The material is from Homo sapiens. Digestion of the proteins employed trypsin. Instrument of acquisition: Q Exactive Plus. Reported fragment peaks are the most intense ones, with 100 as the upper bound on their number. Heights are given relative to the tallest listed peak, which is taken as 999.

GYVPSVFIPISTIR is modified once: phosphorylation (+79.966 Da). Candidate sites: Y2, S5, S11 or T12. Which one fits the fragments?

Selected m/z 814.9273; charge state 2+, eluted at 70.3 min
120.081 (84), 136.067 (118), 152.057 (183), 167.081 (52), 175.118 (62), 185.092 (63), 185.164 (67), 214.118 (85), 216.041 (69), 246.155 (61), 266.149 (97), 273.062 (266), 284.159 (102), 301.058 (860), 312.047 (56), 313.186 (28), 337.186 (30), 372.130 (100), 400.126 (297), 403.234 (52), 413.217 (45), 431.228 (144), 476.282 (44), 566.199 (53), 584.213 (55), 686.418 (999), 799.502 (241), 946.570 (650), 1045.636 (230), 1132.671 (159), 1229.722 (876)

For b2 at 301.058, b3 at 400.126 and y11 at 1229.722, Y2 gives a match and placement on S5 gives none. b2 at 301.058, y6 at 686.418 and y11 at 1229.722 can be matched with the modification on Y2, but not with it on S11. Agreement with b2 at 301.058, y6 at 686.418 and y11 at 1229.722 is found for Y2 but not for T12. The answer is Y2, corresponding to GY(+79.97)VPSVFIPISTIR.

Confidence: 99%
Assigned peaks: 175.12 -> y1, 476.28 -> y4, 686.42 -> y6, 799.50 -> y7, 946.57 -> y8, 1045.64 -> y9, 1132.67 -> y10, 1229.72 -> y11, 301.06 -> b2, 400.13 -> b3, 584.21 -> b5, 566.20 -> b5-H2O, 273.06 -> a2, 372.13 -> a3, 167.08 -> int(PS-H2O), 185.09 -> int(PS), 266.15 -> int(VPS-H2O), 284.16 -> int(VPS), 431.23 -> int(PSVF), 120.08 -> imm(F), 216.04 -> imm(Y(ph))